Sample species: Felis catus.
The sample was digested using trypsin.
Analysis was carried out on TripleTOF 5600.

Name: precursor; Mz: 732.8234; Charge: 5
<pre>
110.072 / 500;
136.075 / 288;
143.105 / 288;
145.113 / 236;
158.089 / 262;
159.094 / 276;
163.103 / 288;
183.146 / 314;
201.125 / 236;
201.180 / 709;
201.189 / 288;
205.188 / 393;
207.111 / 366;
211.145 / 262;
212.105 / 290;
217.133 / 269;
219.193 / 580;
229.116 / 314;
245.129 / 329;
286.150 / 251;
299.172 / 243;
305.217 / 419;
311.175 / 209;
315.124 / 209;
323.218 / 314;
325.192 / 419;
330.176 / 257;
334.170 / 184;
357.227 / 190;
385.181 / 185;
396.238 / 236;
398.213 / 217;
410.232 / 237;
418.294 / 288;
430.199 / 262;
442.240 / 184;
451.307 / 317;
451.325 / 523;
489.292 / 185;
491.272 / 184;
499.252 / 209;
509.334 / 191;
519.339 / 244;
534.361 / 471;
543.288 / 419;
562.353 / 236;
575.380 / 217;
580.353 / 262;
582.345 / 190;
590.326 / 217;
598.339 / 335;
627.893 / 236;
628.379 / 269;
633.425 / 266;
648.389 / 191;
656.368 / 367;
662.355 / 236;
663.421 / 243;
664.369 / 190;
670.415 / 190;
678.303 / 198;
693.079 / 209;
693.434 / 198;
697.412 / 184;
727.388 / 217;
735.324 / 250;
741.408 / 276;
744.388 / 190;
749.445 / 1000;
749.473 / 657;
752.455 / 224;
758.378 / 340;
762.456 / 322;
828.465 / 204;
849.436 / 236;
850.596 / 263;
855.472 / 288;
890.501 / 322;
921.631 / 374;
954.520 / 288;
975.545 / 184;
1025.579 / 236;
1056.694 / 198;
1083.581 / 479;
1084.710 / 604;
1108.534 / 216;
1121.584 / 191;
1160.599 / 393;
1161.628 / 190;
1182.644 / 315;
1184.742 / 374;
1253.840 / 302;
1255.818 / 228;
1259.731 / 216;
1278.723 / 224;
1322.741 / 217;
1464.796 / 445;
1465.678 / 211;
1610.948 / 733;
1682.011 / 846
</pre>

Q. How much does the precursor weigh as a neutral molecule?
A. 3659.081 Da, calculated as (m/z − 1.00728) × 5.

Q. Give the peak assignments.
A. 451.325: y1, 697.412: y3, 954.520: y5, 1025.579: y6, 662.355: y10++, 850.596: b2, 921.631: b3, 1084.710: b4, 627.893: b6++, 663.421: b7++, 749.445: b9++, 1610.948: b10, 1682.011: b11, 633.425: y3-CH4SO, 1056.694: a4, 299.172: int(INA), 543.288: int(PINAF), 136.075: Imm-Y

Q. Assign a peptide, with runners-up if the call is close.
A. [iTRAQ8plex]-K[iTRAQ8plex]LAYVAAGDLAPINAFIGGLAAQEVM[Oxidation]K[iTRAQ8plex] 0.98

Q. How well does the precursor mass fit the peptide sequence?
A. Taking 732.8250 as the calculated m/z, the error equals -2.2 ppm.